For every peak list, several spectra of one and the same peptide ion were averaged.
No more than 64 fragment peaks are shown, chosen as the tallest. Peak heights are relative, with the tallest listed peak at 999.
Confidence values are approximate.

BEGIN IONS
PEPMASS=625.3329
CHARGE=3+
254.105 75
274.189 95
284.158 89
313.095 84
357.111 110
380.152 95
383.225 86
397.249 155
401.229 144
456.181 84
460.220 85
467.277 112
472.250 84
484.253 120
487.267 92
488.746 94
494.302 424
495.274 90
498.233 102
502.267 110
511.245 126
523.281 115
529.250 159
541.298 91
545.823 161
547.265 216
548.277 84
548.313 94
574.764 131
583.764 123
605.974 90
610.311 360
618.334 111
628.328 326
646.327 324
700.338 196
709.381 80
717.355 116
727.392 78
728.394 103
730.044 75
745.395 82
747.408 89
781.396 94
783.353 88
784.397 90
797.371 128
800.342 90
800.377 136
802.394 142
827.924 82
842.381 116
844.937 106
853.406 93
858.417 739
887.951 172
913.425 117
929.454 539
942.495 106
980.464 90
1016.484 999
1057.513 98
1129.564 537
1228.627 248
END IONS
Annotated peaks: 397.249 y3, 401.229 internal STLV, 494.302 y4, 618.334 a7, 628.328 b7-H2O, 646.327 b7, 727.392 b8-H2O, 745.395 b8, 858.417 y7, 887.951 y17 2+, 929.454 y8, 1016.484 y9, 1129.564 y10, 1228.627 y11
Possible sequences:
- VSSASTLVLSAGC[+57.0215]FPHLK, fairly confident
Modifications: carbamidomethylation on C13 | Theoretical neutral mass: 1872.9768 Da | Matched intensity: 47% | Cleavages seen: 8 of 17

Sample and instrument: Organism: Zea mays. Which fragmentation method? CID.